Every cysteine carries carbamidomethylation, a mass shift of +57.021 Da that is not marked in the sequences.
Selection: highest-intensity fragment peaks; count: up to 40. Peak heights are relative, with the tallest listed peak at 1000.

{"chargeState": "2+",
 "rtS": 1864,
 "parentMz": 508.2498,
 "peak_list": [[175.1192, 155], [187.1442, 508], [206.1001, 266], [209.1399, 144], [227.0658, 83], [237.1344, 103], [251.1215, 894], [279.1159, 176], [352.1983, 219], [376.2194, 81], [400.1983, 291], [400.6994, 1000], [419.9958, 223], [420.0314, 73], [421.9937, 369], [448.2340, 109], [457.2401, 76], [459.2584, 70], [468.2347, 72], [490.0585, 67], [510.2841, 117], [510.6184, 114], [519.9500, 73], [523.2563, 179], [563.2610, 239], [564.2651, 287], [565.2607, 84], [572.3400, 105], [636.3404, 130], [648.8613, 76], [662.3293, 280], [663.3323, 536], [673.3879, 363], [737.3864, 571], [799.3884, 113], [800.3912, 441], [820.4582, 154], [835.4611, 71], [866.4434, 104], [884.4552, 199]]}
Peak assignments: 251.1215: a2, 279.1159: b2, 376.2194: y4, 459.2584: y5-CH4SO, 523.2563: y5, 572.3400: y6-CH4SO, 636.3404: y6, 673.3879: y7-CH4SO, 737.3864: y7, 820.4582: y8-CH4SO, 866.4434: y8-H2O, 884.4552: y8
Sequence: MFTIM[+15.9949]GTAK (prob. 0.99)
Monoisotopic mass: 1014.4878 Da
Intensity explained: 33%
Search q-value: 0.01
Stretches of unproven order: G6-K9

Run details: The sample: organism: Botrytis cinerea; strain: B05.10; material: mycelium; genotype: wild type; medium: YEPD; extract: anti-lactyllysine enriched tryptic peptides. Peptides were produced with trypsin as the protease. The instrument was Q Exactive HF, and the fragmentation method was HCD.